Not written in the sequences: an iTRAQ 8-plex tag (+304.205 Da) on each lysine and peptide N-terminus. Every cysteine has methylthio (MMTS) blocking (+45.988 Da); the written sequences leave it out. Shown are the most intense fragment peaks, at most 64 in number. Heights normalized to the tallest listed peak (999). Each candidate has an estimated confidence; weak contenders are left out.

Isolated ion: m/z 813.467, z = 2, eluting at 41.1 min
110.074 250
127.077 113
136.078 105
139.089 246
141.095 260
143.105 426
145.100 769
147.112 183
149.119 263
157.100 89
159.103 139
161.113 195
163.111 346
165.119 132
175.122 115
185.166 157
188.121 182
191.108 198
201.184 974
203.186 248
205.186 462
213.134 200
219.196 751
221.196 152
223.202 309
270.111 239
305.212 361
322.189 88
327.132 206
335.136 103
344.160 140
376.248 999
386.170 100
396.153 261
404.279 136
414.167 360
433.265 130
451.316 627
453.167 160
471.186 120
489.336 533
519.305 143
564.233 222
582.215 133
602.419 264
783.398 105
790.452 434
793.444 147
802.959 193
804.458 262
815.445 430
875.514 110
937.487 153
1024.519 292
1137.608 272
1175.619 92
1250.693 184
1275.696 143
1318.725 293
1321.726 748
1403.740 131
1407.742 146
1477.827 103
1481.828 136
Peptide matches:
  AILSGEGNEK (very strong)
Modifications: only the fixed ones; Formula: C56[13C]14H120N18[15N]2O23; Calculated mass: 1624.9246 Da; Intensity explained: 24%; Bonds covered: 6 of 9; Measured neutral mass: 1624.919 Da; Termini: one end was not made by the enzyme
Fragment matches: tag ion (305.21); b1 (376.25); y1 (451.32); b2 (489.34); b3 (602.42); p-18^2 (804.46); b6 (875.51); y6 (937.49); y7 (1024.52); y8 (1137.61); b9 (1175.62); y9 (1250.69)

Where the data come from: The study covers Lupinus albus and Lupinus mutabilis. The sample: material: embryonic axes; time: 96 h in vitro culture; medium: Heller medium. Cleaved with trypsin. Analysis was carried out on Q Exactive.